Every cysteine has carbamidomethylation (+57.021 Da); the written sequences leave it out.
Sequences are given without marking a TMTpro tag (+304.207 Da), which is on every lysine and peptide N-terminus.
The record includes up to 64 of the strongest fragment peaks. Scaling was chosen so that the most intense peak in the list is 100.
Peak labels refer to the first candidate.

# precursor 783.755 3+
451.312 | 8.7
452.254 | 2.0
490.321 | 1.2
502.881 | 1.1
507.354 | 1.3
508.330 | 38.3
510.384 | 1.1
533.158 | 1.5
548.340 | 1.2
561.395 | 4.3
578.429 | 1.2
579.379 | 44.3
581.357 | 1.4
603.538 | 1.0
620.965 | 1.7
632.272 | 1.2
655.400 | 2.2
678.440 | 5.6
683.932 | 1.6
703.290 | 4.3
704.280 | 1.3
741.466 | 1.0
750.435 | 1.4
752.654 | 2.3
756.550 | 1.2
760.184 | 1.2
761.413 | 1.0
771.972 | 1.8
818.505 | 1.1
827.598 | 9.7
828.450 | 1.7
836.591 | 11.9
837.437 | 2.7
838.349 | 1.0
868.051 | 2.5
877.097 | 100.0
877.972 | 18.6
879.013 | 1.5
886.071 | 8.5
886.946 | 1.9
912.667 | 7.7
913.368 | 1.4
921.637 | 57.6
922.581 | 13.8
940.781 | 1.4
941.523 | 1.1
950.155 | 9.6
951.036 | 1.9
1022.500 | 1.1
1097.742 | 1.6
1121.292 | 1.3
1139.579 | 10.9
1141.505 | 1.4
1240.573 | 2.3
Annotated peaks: {"451.312": "y(1)", "508.330": "y(2)", "579.379": "y(3)", "678.440": "y(4)", "452.254": "b(1)", "1139.579": "b(8)", "490.321": "y(2)-H2O", "1022.500": "b(7)-H2O"}
Sequence: M[Oxidation]LTGDTTVTSGDATVAGK (prob. 90%)
Modifications: oxidation on M1; Monoisotopic mass: 2348.2390 Da; Matched intensity: 27%; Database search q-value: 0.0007; Precursor neutral mass: 2348.243 Da; Residues the ladder does not order: L2-V8, T9-T14

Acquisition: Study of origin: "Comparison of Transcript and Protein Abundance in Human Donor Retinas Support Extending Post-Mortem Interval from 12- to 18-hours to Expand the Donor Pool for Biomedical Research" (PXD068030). organism=Homo sapiens. Experimental condition: material: retina (macular punch inferior to fovea); mixed in multiplex: post-mortem interval 12 h and 18 h, 7 donors; fraction: high pH fraction 22% acetonitrile. The proteins were cleaved with trypsin. Fragment spectra were generated by CID and measured on Orbitrap Eclipse.